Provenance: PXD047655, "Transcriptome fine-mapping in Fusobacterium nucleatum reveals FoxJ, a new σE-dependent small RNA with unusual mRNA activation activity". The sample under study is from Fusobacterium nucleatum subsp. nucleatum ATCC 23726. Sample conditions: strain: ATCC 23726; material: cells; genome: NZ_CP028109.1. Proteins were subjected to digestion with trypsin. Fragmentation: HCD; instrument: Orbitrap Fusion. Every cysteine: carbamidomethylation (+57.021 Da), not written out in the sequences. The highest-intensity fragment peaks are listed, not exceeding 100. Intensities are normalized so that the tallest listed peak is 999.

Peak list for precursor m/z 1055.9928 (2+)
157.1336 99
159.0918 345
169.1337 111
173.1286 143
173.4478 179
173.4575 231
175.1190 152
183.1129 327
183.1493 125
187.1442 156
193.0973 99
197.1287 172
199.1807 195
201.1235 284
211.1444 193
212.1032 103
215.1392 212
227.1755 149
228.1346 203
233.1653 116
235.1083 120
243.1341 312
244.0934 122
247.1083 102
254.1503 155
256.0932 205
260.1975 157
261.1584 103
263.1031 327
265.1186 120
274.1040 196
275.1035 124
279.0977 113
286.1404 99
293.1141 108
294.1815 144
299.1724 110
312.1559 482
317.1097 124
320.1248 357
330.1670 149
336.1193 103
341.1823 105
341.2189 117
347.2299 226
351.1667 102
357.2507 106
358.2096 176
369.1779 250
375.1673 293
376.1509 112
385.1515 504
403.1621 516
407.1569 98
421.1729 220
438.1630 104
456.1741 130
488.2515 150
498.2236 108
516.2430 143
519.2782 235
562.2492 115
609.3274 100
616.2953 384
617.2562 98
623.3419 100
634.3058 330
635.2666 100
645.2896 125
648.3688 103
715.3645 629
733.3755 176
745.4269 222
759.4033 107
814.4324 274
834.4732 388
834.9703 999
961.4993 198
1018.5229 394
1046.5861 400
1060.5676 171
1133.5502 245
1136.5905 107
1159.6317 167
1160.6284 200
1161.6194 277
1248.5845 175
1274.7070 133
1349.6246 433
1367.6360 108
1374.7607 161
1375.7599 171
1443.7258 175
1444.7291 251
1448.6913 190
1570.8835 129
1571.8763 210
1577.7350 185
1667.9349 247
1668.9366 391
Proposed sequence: FDGTIEVTDDGFVVN(-17.03)GDSIK
Confidence: 0.75
Observed mass: 2109.971 Da
Fragment ions:
260.1975,y2
347.2299,y3
519.2782,y5
616.2953,y6
715.3645,y7
814.4324,y8
961.4993,y9
1018.5229,y10
1133.5502,y11
1248.5845,y12
1349.6246,y13
1448.6913,y14
1577.7350,y15
263.1031,b2
320.1248,b3
421.1729,b4
403.1621,b4-H2O
516.2430,b5-H2O
645.2896,b6-H2O
235.1083,a2
256.0932,internal-DGT-H2O
274.1040,internal-DGT
312.1559,internal-EVT-H2O
330.1670,internal-EVT